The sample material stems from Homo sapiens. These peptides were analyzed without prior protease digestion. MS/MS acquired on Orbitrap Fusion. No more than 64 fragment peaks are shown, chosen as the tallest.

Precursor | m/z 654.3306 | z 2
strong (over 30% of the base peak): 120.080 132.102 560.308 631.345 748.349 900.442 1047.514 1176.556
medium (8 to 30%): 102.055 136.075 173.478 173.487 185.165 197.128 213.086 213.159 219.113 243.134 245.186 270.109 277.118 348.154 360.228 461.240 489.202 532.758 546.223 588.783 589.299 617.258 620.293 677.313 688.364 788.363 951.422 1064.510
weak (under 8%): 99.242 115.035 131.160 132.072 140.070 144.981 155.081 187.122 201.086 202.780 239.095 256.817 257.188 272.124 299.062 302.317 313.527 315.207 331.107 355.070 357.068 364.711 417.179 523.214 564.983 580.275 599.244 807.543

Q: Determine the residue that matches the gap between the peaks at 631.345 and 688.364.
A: Delta = 57.019; match: glycine (G) (residue mass 57.021).

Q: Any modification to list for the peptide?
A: No.

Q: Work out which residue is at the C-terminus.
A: Leucine or isoleucine, written L/I.

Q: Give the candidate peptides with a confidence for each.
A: VLFAEAGPDFEL
How sure: 0.99

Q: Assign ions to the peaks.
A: 102.055: imm(E), 120.080: imm(F), 132.102: y(1), 155.081: int(GP), 185.165: a(2), 201.086: int(AE), 213.086: int(PD), 213.159: b(2), 219.113: int(FA), 243.134: y(2)-H2O, 270.109: int(GPD), 272.124: int(AEA), 277.118: int(FE), 348.154: int(FAE), 360.228: b(3), 417.179: int(GPDF), 461.240: int(LFAE), 560.308: b(5), 620.293: y(5), 631.345: b(6), 677.313: y(6), 688.364: b(7), 748.349: y(7), 900.442: b(9), 1047.514: b(10), 1176.556: b(11)